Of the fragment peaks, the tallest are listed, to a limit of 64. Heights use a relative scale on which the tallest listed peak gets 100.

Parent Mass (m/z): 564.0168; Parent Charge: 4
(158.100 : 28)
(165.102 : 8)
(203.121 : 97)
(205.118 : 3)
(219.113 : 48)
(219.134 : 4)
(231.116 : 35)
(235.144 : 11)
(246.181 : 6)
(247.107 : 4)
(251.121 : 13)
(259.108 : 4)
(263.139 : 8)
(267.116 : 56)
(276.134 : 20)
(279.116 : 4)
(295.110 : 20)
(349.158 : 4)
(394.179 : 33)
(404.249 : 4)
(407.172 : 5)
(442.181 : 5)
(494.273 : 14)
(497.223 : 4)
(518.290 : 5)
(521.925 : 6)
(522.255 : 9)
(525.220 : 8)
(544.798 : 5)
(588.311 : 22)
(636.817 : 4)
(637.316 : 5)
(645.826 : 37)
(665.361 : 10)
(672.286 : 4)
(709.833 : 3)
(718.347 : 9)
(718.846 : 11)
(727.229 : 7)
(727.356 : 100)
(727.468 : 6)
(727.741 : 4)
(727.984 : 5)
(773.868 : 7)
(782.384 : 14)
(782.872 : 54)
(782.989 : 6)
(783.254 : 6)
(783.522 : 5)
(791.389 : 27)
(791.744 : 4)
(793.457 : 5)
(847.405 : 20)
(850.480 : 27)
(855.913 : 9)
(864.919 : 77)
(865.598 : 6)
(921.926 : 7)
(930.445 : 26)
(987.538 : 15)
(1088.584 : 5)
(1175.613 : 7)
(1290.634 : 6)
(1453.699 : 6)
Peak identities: 246.18 = y2, 404.25 = y4, 518.29 = y5, 665.36 = y6, 793.46 = y7, 850.48 = y8, 987.54 = y9, 494.27 = y9²⁺, 1088.58 = y10, 544.80 = y10²⁺, 1175.61 = y11, 588.31 = y11²⁺, 1290.63 = y12, 645.83 = y12²⁺, 1453.70 = y13, 727.36 = y13²⁺, 791.39 = y14²⁺, 864.92 = y15²⁺, 930.45 = y16²⁺, 231.12 = b2, 394.18 = b3, 525.22 = b4, 672.29 = b5, 636.82 = y12-H2O²⁺, 637.32 = y12-NH3²⁺, 718.35 = y13-H2O²⁺, 718.85 = y13-NH3²⁺, 782.38 = y14-H2O²⁺, 782.87 = y14-NH3²⁺, 855.91 = y15-H2O²⁺, 921.93 = y16-NH3²⁺, 203.12 = a2, 497.22 = a4, 235.14 = int(VY-CO), 251.12 = int(MF-CO), 263.14 = int(VY), 267.12 = int(YM-CO), 276.13 = int(FQ), 279.12 = int(MF), 295.11 = int(YM), 407.17 = int(MFQ), 442.18 = int(YMF)
Plausible peptides:
* MVYMFQYDSTHGKFNGTVK (0.99)
Molecular formula: C102H149N25O29S2; Theoretical neutral mass: 2252.0394 Da; Precursor error: -0.6 ppm; Matched intensity: 81%; Precursor neutral mass: 2252.038 Da; Cleavage: one end was not made by the enzyme; Residues whose order the peaks leave open: M1-V2, G16-T17, V18-K19

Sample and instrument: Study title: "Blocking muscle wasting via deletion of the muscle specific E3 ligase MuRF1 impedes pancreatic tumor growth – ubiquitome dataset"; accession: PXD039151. The material is from Mus musculus. Sample conditions: material: tibialis anterior muscle (pooled); extract: diGly (K-ε-GG) ubiquitin remnant peptide enrichment. Proteins were digested with trypsin. Instrument: Orbitrap Fusion Lumos, HCD.